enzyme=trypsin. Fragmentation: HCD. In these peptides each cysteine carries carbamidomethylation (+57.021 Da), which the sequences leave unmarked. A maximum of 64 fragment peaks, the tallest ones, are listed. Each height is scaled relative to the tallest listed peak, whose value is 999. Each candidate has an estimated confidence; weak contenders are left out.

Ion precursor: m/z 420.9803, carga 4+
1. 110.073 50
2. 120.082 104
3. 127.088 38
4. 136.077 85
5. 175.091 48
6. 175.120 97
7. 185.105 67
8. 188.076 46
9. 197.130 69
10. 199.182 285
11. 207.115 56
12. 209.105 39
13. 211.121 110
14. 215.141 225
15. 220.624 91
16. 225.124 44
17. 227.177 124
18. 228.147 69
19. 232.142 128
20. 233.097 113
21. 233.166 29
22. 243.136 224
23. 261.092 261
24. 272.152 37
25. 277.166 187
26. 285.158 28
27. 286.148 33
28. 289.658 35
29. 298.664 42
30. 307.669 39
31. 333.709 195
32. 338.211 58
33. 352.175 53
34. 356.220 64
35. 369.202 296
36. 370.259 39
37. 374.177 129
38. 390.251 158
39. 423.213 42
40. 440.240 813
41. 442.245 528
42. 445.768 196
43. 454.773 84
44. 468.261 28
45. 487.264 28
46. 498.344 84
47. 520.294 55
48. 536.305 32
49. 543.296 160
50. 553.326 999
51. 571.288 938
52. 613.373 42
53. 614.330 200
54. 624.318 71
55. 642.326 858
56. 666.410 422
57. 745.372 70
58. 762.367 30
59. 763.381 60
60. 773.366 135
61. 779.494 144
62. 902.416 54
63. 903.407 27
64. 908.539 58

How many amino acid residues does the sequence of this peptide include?
It contains 15 residues.

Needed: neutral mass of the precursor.
It comes to 1679.892 Da, via (m/z − 1.00728) × 4.

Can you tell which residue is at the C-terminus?
Arginine (R).

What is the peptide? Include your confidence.
ARVDEAMELIIAHGR
Certainty: 0.99

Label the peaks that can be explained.
y1 175.120
y2 232.142
y3 369.202
y3++ 185.105
y4 440.240
y4++ 220.624
y5 553.326
y5++ 277.166
y6 666.410
y6++ 333.709
y7 779.494
y7++ 390.251
y8 908.539
y8++ 454.773
y9++ 520.294
b2 228.147
b4 442.245
b5 571.288
b5++ 286.148
b6 642.326
b7 773.366
b8 902.416
y3-NH3 352.175
y4-NH3 423.213
y8-H2O++ 445.768
b2-NH3 211.121
b6-H2O 624.318
a5 543.296
a6 614.330
a7 745.372
LI-CO internal 199.182
AH internal 209.105
EL-CO internal 215.141
EL-H2O internal 225.124
LI internal 227.177
ME-CO internal 233.097
EL internal 243.136
ME internal 261.092
ELI-H2O internal 338.211
ELI internal 356.220
MEL internal 374.177
MELI internal 487.264
H immonium 110.073

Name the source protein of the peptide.
E3 ubiquitin-protein ligase UBR5 (UBR5, O95071), residues 2440 to 2454.

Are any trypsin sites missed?
1 (after R2).

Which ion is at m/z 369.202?
Ion: y3. m/z: 369.202. Corresponds to the last 3 residues (HGR), charge 1+.

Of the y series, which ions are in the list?
y1, y2, y3, y4, y5, y6, y7, y8 and y9.